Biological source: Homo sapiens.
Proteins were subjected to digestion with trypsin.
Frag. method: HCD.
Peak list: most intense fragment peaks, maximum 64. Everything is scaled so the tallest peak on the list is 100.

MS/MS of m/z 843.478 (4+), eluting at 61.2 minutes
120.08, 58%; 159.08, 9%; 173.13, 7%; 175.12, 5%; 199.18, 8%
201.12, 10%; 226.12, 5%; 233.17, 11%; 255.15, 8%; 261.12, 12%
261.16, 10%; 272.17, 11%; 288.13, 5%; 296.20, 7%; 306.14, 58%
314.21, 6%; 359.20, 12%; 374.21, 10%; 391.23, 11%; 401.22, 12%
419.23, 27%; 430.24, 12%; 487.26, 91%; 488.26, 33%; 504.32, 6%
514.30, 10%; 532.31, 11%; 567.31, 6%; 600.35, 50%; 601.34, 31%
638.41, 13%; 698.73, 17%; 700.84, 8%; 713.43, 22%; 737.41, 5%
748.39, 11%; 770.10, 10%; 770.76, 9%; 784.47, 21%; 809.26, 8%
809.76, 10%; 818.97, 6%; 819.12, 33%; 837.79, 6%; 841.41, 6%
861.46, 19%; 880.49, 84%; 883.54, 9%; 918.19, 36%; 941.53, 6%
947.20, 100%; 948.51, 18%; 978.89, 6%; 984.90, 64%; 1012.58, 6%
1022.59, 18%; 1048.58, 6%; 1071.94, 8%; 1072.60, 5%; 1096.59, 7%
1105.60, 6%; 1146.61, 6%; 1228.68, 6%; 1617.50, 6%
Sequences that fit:
  SAFLLSILAFVDMVARPSMGLVANTKPIRPR [90%]
Calculated mass: 3369.8781 Da | Matched intensity: 61% | Organism: Homo sapiens | Residues the ladder does not order: S1-A2, L8-A9, V11-D12, M13-R16, P17-K26, P27-R29
What each peak is: y1 = 175.12, y2 = 272.17, y5 = 638.41, y15^2 = 818.97, y19^3 = 698.73, y21^3 = 770.10, y22^3 = 819.12, y24^3 = 880.49, y25^3 = 918.19, y26^3 = 947.20, y27^3 = 984.90, y28^3 = 1022.59, b2 = 159.08, b3 = 306.14, b4 = 419.23, b5 = 532.31, y2-NH3 = 255.15, y20-NH3^2 = 1096.59, b3-H2O = 288.13, b4-H2O = 401.22, b5-H2O = 514.30, b6-H2O = 601.34, a4 = 391.23, a5 = 504.32, int(LS-CO) = 173.13, int(LS) = 201.12, int(FL-CO) = 233.17, int(FL) = 261.16, int(LLS-H2O) = 296.20, int(LLS) = 314.21, imm(F) = 120.08